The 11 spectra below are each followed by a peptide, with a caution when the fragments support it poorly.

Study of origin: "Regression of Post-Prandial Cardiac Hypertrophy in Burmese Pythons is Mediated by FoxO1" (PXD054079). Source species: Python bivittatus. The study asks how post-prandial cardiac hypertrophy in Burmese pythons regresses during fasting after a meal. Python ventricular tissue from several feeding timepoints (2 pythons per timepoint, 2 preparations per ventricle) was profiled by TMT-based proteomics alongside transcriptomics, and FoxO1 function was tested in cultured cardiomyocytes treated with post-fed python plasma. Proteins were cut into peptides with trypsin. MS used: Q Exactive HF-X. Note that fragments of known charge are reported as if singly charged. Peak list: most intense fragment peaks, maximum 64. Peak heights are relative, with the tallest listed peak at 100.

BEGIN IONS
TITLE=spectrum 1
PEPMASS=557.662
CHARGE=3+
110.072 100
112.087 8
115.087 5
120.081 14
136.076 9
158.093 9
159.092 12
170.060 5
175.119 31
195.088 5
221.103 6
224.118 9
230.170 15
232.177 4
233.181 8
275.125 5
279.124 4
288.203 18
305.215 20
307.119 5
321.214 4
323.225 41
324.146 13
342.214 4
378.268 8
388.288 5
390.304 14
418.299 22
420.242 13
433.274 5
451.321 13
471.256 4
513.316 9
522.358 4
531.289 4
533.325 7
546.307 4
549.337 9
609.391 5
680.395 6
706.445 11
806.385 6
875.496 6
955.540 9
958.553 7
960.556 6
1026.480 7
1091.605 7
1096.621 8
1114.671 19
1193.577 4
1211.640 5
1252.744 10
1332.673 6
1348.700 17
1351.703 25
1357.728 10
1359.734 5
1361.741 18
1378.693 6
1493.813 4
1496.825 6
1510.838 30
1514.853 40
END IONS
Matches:
1. [TMTpro]-DIFERPSAK[TMTpro] | probable, 90%
Labelled peaks: {"immonium R-NH3": 112.087, "immonium F": 120.081, "whole tag": 305.215, "b1": 420.242, "y1": 451.321, "y2": 522.358, "b2": 533.325, "y3": 609.391, "b3": 680.395, "y4": 706.445}

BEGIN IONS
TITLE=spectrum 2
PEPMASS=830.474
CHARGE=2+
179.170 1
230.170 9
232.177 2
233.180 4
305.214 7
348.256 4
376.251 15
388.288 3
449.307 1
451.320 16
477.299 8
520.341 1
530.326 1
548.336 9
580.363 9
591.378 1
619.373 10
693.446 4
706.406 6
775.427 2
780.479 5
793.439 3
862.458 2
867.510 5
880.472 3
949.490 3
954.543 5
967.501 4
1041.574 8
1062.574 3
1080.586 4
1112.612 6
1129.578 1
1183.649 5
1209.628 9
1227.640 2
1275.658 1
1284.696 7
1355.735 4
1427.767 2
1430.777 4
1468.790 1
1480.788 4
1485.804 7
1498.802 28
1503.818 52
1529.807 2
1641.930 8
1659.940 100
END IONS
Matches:
1. [TMTpro]-AIFEDSLEK[TMTpro] | favoured, 80%
2. other | outside chance, 20%
Labelled peaks: {"whole tag": 305.214, "a1": 348.256, "b1": 376.251, "y1": 451.320, "y2": 580.363, "y3": 693.446, "y4": 780.479, "b5-H2O": 862.458, "b5": 880.472, "b6-H2O": 949.490, "b6": 967.501, "b7-H2O": 1062.574, "b7": 1080.586, "b8": 1209.628, "y8": 1284.696, "precursor": 1659.940}

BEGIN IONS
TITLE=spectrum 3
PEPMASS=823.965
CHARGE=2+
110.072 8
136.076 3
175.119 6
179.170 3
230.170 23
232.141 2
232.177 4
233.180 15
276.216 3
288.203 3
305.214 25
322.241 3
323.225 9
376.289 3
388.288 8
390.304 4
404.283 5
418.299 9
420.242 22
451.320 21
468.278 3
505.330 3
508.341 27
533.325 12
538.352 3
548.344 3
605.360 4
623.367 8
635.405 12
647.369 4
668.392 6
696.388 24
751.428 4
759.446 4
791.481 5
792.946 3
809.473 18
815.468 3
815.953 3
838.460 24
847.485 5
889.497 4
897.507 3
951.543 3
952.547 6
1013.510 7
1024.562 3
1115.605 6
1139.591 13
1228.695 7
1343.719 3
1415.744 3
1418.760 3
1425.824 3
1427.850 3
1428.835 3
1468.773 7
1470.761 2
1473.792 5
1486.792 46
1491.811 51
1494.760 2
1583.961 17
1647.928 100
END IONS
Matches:
1. [TMTpro]-VQDLEYGSK[TMTpro] | favoured, 80%
2. other | outside chance, 20%
Labelled peaks: {"immonium Y": 136.076, "whole tag": 305.214, "a1": 376.289, "b1": 404.283, "y1": 451.320, "y2": 538.352, "b3": 647.369, "b5": 889.497}

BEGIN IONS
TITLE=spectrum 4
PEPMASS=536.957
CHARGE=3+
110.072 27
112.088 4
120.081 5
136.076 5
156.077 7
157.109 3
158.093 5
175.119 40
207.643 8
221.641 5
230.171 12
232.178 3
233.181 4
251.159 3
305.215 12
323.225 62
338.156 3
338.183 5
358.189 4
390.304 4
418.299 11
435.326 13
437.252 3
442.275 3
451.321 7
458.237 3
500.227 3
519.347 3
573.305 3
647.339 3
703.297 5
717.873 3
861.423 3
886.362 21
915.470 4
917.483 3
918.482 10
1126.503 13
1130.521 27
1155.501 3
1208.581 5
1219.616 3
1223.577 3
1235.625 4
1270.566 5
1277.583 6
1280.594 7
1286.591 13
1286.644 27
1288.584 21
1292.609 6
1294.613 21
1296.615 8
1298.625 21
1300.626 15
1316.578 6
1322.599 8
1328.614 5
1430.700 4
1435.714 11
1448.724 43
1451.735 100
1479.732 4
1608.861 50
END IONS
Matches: no reliable match

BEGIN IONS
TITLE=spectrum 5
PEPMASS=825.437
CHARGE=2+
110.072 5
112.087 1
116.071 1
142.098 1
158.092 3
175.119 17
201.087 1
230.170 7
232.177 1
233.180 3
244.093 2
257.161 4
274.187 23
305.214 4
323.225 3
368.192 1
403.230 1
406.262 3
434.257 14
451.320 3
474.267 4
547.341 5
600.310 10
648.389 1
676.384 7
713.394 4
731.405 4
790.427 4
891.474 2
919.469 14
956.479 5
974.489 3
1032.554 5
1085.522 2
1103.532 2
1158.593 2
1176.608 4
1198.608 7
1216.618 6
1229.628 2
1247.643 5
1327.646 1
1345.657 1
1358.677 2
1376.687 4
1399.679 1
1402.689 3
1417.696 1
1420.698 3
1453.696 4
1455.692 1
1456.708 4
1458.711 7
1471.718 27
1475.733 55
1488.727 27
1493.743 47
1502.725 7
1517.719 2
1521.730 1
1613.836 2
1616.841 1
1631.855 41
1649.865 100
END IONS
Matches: none found

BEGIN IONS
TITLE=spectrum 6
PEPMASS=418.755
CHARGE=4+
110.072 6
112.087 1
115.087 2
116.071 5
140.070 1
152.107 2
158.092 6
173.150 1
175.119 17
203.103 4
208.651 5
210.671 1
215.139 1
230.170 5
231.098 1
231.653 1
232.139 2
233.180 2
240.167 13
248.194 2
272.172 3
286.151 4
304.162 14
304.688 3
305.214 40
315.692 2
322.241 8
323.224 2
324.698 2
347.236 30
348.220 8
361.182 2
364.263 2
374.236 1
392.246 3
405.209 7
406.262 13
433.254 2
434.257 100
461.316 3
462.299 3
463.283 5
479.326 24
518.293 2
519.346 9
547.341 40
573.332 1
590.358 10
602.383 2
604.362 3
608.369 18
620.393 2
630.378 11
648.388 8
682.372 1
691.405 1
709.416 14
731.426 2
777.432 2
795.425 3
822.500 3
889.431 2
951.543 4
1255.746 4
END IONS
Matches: no reliable match

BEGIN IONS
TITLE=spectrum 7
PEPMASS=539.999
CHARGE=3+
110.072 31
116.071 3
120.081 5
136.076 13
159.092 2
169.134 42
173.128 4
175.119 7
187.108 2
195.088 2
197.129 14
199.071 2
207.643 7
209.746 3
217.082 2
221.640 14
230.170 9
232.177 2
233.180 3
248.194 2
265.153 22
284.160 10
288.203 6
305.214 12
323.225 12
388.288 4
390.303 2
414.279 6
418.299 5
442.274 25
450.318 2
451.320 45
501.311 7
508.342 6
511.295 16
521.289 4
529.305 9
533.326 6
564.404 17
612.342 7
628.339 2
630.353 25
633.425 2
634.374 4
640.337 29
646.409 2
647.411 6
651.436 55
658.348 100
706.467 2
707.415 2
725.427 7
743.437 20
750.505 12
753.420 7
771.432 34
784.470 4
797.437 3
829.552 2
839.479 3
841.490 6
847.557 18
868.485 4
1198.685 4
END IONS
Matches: unassigned

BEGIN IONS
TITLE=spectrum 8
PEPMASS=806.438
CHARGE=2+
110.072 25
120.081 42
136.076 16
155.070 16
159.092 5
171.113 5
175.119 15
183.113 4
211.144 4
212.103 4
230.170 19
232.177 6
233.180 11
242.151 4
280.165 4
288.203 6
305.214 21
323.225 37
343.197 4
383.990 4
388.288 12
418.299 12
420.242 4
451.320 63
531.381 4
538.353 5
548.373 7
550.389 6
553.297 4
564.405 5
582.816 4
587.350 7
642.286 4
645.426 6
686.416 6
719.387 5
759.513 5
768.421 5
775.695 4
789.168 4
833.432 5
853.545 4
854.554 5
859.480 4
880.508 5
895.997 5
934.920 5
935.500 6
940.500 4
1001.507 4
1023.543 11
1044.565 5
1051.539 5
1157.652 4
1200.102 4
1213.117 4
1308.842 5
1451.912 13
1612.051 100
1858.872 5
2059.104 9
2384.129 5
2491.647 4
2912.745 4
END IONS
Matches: unassigned

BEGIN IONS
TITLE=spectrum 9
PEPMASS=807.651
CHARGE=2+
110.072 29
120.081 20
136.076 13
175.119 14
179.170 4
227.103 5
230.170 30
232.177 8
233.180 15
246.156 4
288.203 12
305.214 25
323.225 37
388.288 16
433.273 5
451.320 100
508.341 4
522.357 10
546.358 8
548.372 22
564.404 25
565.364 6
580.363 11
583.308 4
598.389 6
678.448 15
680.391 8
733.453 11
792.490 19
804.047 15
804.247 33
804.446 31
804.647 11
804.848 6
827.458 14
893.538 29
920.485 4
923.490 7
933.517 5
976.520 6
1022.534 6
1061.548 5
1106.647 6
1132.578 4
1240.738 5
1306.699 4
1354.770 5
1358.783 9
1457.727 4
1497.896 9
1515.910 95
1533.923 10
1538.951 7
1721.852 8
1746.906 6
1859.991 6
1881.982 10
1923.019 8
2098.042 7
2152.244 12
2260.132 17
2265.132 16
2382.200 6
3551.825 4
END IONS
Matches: no reliable match

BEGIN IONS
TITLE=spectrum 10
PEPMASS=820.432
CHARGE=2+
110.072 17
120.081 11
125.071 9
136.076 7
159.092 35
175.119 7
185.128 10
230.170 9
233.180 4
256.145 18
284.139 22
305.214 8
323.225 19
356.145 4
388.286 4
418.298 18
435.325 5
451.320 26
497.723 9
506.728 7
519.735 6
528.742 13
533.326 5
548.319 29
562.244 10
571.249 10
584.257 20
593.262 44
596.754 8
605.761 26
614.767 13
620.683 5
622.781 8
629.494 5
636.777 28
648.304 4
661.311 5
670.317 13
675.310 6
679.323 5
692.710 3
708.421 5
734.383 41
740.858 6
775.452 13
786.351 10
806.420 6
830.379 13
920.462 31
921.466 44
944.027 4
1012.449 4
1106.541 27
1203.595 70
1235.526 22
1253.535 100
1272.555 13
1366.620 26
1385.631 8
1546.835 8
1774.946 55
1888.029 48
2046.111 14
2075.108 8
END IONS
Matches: no peptide assigned

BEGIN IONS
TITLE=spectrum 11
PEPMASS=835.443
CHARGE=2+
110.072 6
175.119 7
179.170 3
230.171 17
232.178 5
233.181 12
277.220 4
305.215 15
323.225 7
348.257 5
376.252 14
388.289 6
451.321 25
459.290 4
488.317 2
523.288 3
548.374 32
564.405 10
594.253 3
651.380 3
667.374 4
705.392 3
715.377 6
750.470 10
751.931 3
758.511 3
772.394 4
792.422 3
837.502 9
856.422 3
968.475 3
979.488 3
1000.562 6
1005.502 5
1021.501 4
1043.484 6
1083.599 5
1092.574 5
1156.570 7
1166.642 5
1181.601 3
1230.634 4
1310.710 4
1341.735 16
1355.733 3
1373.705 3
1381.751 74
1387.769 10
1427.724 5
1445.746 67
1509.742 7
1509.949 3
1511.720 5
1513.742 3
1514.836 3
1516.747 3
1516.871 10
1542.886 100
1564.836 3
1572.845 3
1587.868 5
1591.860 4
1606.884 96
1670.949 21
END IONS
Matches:
1. [TMTpro]-AM[Oxidation]M[Oxidation]YSGELK[TMTpro] | probable, 90%
Labelled peaks: {"whole tag": 305.215, "a1": 348.257, "b1": 376.252, "y1": 451.321, "b2-CH4SO": 459.290, "b2": 523.288, "y2": 564.405, "y4": 750.470, "y5": 837.502, "b5-CH4SO": 856.422, "y6": 1000.562, "y7-CH4SO": 1083.599, "y8-CH4SO": 1230.634}